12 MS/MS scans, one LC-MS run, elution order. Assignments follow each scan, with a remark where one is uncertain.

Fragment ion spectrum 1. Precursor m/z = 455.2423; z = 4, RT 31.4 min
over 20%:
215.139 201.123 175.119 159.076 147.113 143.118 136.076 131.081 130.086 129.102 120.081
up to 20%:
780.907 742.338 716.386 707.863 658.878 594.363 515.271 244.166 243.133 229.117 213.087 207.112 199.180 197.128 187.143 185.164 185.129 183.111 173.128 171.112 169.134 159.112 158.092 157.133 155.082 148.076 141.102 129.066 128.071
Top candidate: SAVEDEGLKGK(+42.05)ISEADK (long shot, 20%); or SAVEDEGLK(+42.05)GKISEADK (long shot, 20%)
Same sequence; the site is what is uncertain.
Matched peaks (first sequence): {"129.102": "y1-H2O+", "131.081": "a2+", "147.113": "y1+", "130.086": "y1-NH3+", "159.076": "b2+", "716.386": "y13++", "780.907": "y14++", "658.878": "y12++"}

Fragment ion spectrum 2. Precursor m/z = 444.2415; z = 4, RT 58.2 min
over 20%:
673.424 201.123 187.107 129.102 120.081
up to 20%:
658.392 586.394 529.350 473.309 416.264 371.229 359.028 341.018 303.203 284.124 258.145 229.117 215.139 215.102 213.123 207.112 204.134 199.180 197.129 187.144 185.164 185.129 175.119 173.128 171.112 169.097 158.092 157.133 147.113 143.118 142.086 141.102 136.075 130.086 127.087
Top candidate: QQEKMIRAMELAVAR (likely, 75%)
Matched peaks: {"175.119": "y1+", "658.392": "y6+", "529.350": "y5+", "158.092": "y1-NH3+", "416.264": "y4+"}

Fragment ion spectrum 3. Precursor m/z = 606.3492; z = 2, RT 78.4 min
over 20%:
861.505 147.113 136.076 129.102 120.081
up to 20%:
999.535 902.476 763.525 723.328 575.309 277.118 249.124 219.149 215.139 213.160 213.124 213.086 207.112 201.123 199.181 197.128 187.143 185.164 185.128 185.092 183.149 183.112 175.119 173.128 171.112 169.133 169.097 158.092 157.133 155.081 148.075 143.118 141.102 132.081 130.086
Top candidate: IVPN(+0.98)VLLEQ(+0.98)GK (likely, 65%)
Matched peaks: {"129.102": "y1-H2O+", "147.113": "y1+", "861.505": "b8-H2O+", "185.164": "a2+", "130.086": "y1-NH3+", "999.535": "y9+", "902.476": "y8+", "213.160": "b2+", "575.309": "y5+"}

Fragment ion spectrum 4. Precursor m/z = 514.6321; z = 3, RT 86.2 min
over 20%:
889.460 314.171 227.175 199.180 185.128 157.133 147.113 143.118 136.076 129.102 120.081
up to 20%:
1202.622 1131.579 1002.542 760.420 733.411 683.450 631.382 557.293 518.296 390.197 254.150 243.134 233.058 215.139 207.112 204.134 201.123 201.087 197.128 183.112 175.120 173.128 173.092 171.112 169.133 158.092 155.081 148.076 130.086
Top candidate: ILLAELEQ(+0.98)LKGQ(+0.98)GK (near certain, 99%)
Protein: Vimentin (VIM, P08670) | Location: 130-143 | Residues whose order the peaks leave open: G11-Q12
Matched peaks: {"199.180": "a2+", "129.102": "y1-H2O+", "227.175": "b2+", "889.460": "y8+", "147.113": "y1+", "314.171": "int(LAE)", "130.086": "y1-NH3+", "204.134": "y2+", "1002.542": "y9+", "390.197": "y4+", "760.420": "y7+", "557.293": "y10-H2O++", "518.296": "y5+", "631.382": "y6+", "1202.622": "y11+", "1131.579": "y10+"}

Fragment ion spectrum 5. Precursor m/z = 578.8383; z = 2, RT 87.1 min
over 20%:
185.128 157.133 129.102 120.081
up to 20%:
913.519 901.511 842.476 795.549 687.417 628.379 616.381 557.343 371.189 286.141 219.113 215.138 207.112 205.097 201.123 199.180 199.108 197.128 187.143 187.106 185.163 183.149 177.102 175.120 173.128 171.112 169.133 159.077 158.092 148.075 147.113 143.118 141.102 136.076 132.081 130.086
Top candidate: ALADVATVLGRA (toss-up, 45%); or ALADAKALVER (toss-up, 40%)
The evidence is split between these peptides.
Matched peaks (first sequence): {"157.133": "a2+", "185.128": "b2+", "616.381": "y6+", "901.511": "y9+", "687.417": "y7+", "371.189": "b4+"}

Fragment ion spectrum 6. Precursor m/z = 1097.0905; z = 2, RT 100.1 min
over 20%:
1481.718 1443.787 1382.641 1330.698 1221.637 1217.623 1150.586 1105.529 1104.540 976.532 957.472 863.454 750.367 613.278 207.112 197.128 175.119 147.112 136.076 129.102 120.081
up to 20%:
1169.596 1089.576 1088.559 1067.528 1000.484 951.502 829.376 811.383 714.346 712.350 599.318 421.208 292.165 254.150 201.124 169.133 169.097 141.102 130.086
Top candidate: WQEYRELVLLLLQ(+0.98)WM(+15.99)R (toss-up, 45%); or WQEYRELVLLLLQWM(+15.99)R picked at isotope +1 (long shot, 10%)
The 1 Da shift has two readings: isotope or deamidation.
Matched peaks (first sequence): {"1217.623": "b9+", "1330.698": "b10+", "1104.540": "b8+", "863.454": "y6+", "175.119": "y1+", "976.532": "y7+", "136.076": "immonium Y", "1443.787": "b11+", "750.367": "y5+", "1088.559": "parent-NH3++"}

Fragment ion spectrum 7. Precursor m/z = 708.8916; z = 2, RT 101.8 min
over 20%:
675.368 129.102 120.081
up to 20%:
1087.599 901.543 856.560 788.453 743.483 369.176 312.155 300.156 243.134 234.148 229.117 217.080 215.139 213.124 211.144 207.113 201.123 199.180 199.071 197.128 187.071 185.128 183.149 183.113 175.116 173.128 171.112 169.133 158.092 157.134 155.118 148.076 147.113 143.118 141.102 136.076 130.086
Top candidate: Q(+0.98)SLGELIGTLN(+0.98)AAK (likely, 70%); or QSLGELIGTLN(+0.98)AAK picked at isotope +1 (long shot, 20%)
The 1 Da shift has two readings: isotope or deamidation.
Protein: Triosephosphate isomerase (TPI1, P60174) | Location: 20-33
Matched peaks (first sequence): {"129.102": "y1-H2O+", "675.368": "y7+", "201.123": "y2-NH3+", "147.113": "y1+", "788.453": "y8+", "300.156": "int(LGE)", "1087.599": "y11+", "130.086": "y1-NH3+", "901.543": "y9+", "312.155": "b3-H2O+", "199.071": "b2-H2O+", "369.176": "b4-H2O+", "217.080": "b2+"}

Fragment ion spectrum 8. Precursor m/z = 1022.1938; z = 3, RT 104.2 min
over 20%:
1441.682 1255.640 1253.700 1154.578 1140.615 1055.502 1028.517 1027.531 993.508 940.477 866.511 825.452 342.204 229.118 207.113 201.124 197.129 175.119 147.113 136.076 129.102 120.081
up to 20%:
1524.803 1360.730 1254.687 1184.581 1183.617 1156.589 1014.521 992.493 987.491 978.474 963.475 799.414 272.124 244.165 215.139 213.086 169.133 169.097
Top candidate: N(+0.98)IILEEGKEILVGDVGQ(+0.98)TVDDPYATFVK (likely, 80%); or N(+0.98)IILEEGKEILVGDVGQTVDDPYATFVK picked at isotope +1 (long shot, 15%)
The 1 Da shift has two readings: isotope or deamidation.
Protein: Cofilin-1 (CFL1, P23528) | Location: 46-73
Matched peaks (first sequence): {"120.081": "immonium F", "825.452": "y7+", "201.124": "a2+", "129.102": "y1-H2O+", "229.118": "b2+", "1055.502": "y9+", "1140.615": "b10+", "1027.531": "b9+", "342.204": "b3+", "147.113": "y1+", "1441.682": "y13+", "136.076": "immonium Y", "1253.700": "b11+", "1154.578": "y10+", "940.477": "y8+", "197.129": "y3++", "213.086": "int(DP)", "1524.803": "b14+", "272.124": "int(VGD)"}

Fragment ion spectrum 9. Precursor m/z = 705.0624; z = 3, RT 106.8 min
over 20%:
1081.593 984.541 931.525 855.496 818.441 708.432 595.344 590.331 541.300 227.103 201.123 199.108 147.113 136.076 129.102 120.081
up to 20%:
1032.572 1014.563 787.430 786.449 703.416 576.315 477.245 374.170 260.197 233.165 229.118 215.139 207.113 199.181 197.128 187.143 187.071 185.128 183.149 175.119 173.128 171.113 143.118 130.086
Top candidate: N(+0.98)LPLHELITPEFISTFIK (near certain, 98%)
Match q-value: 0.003 | Protein: Ribonuclease P protein subunit p40 (RPP40, O75818) | Location: 71-88 | Residues whose order the peaks leave open: N1-L2, P3-H5, E6-L7, S14-F16
Matched peaks: {"120.081": "immonium F", "201.123": "a2+", "818.441": "b7+", "855.496": "y7+", "227.103": "int(PE)", "1081.593": "y9+", "199.108": "int(TP)", "595.344": "y5+", "129.102": "y1-H2O+", "931.525": "b8+", "147.113": "y1+", "590.331": "int(PLHEL)", "984.541": "y8+", "708.432": "y6+", "541.300": "y9++", "477.245": "int(PLHE)", "374.170": "int(PEF)", "703.416": "int(PLHELI)", "130.086": "y1-NH3+", "229.118": "b2+", "1014.563": "b9-H2O+", "576.315": "b5+", "197.128": "int(IT-H2O)", "215.139": "int(IT)", "187.143": "int(IT-CO)", "260.197": "y2+", "1032.572": "b9+", "171.113": "int(TP-CO)"}

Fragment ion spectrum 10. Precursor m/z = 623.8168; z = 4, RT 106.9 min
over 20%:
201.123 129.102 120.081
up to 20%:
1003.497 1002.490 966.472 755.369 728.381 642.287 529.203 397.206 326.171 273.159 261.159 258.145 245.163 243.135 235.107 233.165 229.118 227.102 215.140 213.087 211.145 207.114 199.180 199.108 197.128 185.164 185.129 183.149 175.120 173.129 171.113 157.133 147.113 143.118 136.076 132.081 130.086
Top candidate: N(+0.98)FEHLIPDAPELIHDFLVN(+0.98)EK (likely, 80%)
Matched peaks: {"120.081": "immonium F", "129.102": "y1-H2O+", "147.113": "y1+", "642.287": "b5+", "130.086": "y1-NH3+", "235.107": "a2+", "529.203": "b4+", "755.369": "b6+", "258.145": "y2-H2O+", "326.171": "int(IPD)", "1003.497": "y8+ isotope", "1002.490": "y8+", "397.206": "int(IPDA)"}

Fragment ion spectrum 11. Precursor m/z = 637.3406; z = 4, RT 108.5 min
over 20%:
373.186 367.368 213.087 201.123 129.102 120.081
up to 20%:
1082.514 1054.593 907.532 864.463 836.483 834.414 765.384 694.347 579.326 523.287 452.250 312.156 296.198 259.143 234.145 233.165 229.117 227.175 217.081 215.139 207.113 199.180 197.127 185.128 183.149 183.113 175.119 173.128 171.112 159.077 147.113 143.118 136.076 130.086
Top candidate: GIHSAIDASQTPDVVFASILAAFSK picked at isotope +1 (likely, 70%); or GIHSAIDASQ(+0.98)TPDVVFASILAAFSK (long shot, 15%)
The 1 Da shift has two readings: isotope or deamidation.
Protein: Adenylate kinase 2, mitochondrial (AK2, P54819) | Location: 205-229
Matched peaks (first sequence): {"120.081": "immonium F", "201.123": "int(SI)", "213.087": "int(PD)", "129.102": "y1-H2O+", "523.287": "y5+", "173.128": "int(SI-CO)", "147.113": "y1+", "312.156": "int(PDV)", "765.384": "b8+", "229.117": "int(ID)", "199.180": "int(IL-CO)", "1054.593": "y10+", "130.086": "y1-NH3+", "836.483": "y8+", "185.128": "int(AI)", "234.145": "y2+", "452.250": "y4+", "579.326": "b6+", "694.347": "b7+", "171.112": "b2+", "227.175": "int(IL)", "907.532": "y9+", "834.414": "b9-H2O+", "143.118": "a2+", "159.077": "int(SA)", "183.113": "int(SI-H2O)"}

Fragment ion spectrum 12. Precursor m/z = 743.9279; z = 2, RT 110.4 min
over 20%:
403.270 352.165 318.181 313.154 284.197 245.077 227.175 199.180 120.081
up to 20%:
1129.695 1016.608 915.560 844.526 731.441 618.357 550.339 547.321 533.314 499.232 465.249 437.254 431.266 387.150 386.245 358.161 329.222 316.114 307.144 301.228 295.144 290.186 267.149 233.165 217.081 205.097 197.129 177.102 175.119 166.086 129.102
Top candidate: N(+0.98)EILTAILASLTAR (near certain, 98%)
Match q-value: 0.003 | Protein: Alpha-ketoglutarate-dependent dioxygenase FTO (FTO, Q9C0B1) | Location: 432-445 | Residues whose order the peaks leave open: N1-E2, S10-A13
Matched peaks: {"245.077": "b2+", "1016.608": "y10+", "844.526": "y8+", "731.441": "y7+", "915.560": "y9+", "358.161": "b3+", "618.357": "y6+", "1129.695": "y11+", "175.119": "y1+", "217.081": "a2+", "547.321": "y5+"}

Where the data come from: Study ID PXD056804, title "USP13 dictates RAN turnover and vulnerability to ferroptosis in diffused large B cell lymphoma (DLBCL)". Sample source (organism): Homo sapiens. Sample conditions: strain: HEK293T; material: cells; genotype: USP13 overexpression; medium: DMEM with 10% fetal bovine serum; time: 48 h after transfection. Protein cleavage by trypsin. The spectra come from Q Exactive, and fragmentation was by HCD.